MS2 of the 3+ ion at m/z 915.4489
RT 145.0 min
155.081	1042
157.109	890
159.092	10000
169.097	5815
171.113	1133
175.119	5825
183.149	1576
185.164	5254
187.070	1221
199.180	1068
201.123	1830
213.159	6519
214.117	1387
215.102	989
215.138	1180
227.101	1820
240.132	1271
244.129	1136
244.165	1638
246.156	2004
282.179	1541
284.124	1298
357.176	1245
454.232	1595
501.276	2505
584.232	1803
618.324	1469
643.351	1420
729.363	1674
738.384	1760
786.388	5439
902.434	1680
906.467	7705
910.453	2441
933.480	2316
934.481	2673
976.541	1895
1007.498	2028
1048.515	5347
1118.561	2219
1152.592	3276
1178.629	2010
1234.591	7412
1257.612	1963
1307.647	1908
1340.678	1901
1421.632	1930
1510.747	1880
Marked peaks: immonium W (159.092) | y10 (1234.591) | y1 (175.119) | y9 (1048.515) | b10 (1152.592) | y8 13C (934.481) | b8 (910.453) | y8 (933.480) | y2 (246.156) | b12-NH3 (1307.647) | b13 (1510.747) | b4-NH3^2 (240.132) | internal LDQ (357.176) | y1-H2O (157.109)
Interpretation: LRPEVEDALEATWWDSLDQMIAR
Certainty: strong, 90%
Other candidates: none found
Molecular formula: C121H186N32O39S; Error: -1.0 ppm; Bonds covered: 7 of 22; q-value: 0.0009; Protein match: D-isomer specific 2-hydroxyacid dehydrogenase family protein (SPO0632, Q5LVR8); Species: Ruegeria pomeroyi; Precursor neutral mass: 2743.325 Da; Residues the ladder does not order: L1-A8, L9-E10, A11-W13, S16-I21

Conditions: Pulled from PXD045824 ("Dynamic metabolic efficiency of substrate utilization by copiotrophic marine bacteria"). The study's record names Alteromonas macleodii and Ruegeria pomeroyi DSS-3. Sample details: strain: DSS-3; material: cells; medium: acetate. Proteolytic enzyme: trypsin. Tandem mass spectra were obtained on Orbitrap Fusion.